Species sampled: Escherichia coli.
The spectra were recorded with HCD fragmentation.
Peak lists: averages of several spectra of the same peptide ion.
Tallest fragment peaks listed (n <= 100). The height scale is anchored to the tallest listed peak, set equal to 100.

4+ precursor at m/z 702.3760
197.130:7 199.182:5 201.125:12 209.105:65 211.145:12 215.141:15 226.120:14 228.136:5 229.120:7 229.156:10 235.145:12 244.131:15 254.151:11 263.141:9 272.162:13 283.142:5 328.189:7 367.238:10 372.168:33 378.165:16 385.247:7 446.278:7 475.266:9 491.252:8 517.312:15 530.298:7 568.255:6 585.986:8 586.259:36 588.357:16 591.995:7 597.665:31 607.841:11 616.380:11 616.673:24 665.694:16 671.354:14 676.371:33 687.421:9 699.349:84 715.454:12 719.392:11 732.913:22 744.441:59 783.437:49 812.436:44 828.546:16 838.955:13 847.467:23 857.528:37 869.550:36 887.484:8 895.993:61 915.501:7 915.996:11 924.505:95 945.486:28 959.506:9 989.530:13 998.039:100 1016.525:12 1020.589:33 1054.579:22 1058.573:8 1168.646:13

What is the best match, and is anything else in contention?
AHYVDIIFGPQTLHRLPEMINSVR 99%

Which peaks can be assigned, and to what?
ion	m/z
int. TL-H2O	197.13
int. DI-CO	201.13
b2	209.11
int. LP	211.15
int. TL	215.14
int. PQ	226.12
int. IN	228.14
int. DI	229.12
int. YV-CO	235.15
int. YV	263.14
int. GPQ	283.14
int. VDI	328.19
b3	372.17
int. YVD	378.17
y4	475.27
int. YVDI	491.25
b5-H2O	568.26
y15^3	597.67
y10^2	607.84
y16^3	616.67
y17^3	665.69
a6	671.35
y11^2	676.37
b6	699.35
y6	719.39
y12^2	732.91
y13^2	783.44
b7	812.44
y14-NH3^2	838.96
y14^2	847.47
y15-NH3^2	887.48
y15^2	895.99
y16-H2O^2	915.50
y16-NH3^2	916.00
y16^2	924.51
y8	945.49
b8	959.51
y17-NH3^2	989.53
y17^2	998.04
b9	1016.53
y18^2	1054.58
y9	1058.57
y20^2	1168.65

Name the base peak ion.
Peak m/z 998.039 -> y17^2: the last 17 residues (FGPQTLHRLPEMINSVR), charge 2+.

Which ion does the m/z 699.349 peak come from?
The peak at m/z 699.349 is b6: the first 6 residues (AHYVDI), charge 1+.

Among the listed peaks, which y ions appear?
y4, y6, y8, y9, y10, y11, y12, y13, y14, y15, y16, y17, y18 and y20.